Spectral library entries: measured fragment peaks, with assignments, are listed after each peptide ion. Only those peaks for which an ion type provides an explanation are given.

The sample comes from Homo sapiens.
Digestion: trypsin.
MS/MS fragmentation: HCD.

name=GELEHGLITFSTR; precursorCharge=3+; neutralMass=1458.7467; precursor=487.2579
#m/z;relative abundance;Ion
611.31;1.00;y5
120.08;0.69;immonium F
363.20;0.63;y3
510.27;0.57;y4
736.36;0.50;b7
110.07;0.43;immonium H
159.08;0.41;a2
623.28;0.26;b6
894.51;0.24;y8
187.07;0.24;b2
708.37;0.23;a7
724.39;0.20;y6
221.13;0.18;internal-TF-CO
175.12;0.17;y1
516.29;0.14;y9 2+
849.46;0.12;b8
346.18;0.11;y3-NH3
249.12;0.09;internal-TF
189.09;0.09;internal-ST
195.09;0.09;internal-HG
593.30;0.09;y5-H2O
308.17;0.07;internal-HGL
243.13;0.07;internal-EL
158.09;0.07;y1-NH3
ID confidence: 0.99

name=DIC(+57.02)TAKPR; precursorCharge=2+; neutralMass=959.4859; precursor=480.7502
#m/z;relative abundance;Ion
201.12;1.00;a2
732.38;0.84;y6
572.35;0.55;y5
366.69;0.43;y6 2+
175.12;0.34;y1
471.30;0.31;y4
272.17;0.23;y2
229.12;0.21;b2
472.24;0.14;precursor-NH3 2+
133.04;0.14;immonium C(cam)
471.74;0.11;precursor-H2O 2+
400.27;0.11;y3
715.36;0.08;y6-NH3
786.38;0.06;b7
158.09;0.04;y1-NH3
ID confidence: 0.99

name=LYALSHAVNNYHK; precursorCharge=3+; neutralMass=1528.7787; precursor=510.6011
#m/z;relative abundance;Ion
136.08;1.00;immonium Y
110.07;0.68;immonium H
249.16;0.58;a2
129.10;0.35;y1-H2O
845.43;0.25;y7
627.32;0.23;y11 2+
774.39;0.19;y6
277.16;0.17;b2
147.11;0.16;y1
235.11;0.14;internal-YA
284.17;0.14;y2
225.10;0.12;internal-SH
130.09;0.12;y1-NH3
207.11;0.11;internal-YA-CO
157.13;0.11;internal-AL-CO
483.23;0.11;y8-NH3 2+
708.85;0.11;y12 2+
675.32;0.10;y5
982.49;0.10;y8
185.13;0.09;internal-AL
492.25;0.09;y8 2+ iso1
491.75;0.08;y8 2+
1069.51;0.08;y9
197.11;0.08;internal-SH-CO
266.16;0.06;y2-H2O
535.26;0.06;y9 2+
296.13;0.06;internal-SHA
348.19;0.05;b3
618.32;0.05;y11-H2O 2+
526.26;0.04;y9-H2O 2+
ID confidence: 0.99